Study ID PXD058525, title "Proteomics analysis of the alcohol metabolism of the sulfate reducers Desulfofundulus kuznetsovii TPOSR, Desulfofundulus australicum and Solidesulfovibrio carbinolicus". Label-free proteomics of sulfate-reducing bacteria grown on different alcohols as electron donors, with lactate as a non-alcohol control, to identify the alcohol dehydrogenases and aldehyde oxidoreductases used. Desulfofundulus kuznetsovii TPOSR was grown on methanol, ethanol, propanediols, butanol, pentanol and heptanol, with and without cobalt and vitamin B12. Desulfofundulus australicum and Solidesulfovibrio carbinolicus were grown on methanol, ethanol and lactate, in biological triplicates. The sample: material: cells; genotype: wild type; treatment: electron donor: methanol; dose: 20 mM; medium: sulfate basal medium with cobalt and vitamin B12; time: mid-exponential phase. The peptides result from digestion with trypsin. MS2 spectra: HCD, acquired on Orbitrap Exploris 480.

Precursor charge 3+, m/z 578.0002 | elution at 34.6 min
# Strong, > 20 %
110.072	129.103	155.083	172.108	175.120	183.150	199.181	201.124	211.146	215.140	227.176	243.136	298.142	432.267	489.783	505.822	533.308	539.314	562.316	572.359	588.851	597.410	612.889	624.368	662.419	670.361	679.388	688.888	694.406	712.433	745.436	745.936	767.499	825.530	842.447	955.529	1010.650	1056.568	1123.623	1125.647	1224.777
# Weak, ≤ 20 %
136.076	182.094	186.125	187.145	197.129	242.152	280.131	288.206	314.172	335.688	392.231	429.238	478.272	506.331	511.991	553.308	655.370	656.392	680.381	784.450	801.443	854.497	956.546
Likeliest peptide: ELLEAVVDLAPGPRPR, probability 99%
Elemental formula: C77H130N22O23; Theoretical neutral mass: 1730.9679 Da; Explained intensity: 27%; Bond coverage: 8 of 15; Measured neutral mass: 1730.979 Da
Annotated peaks:
175.120 → y1
215.140 → a2
243.136 → b2
314.172 → int LEA
432.267 → y8++
489.783 → y9++
539.314 → y10++
588.851 → y11++
624.368 → y12++
655.370 → b6
680.381 → y13-NH3++
688.888 → y13++
745.436 → y14++
745.936 → y14++ 13C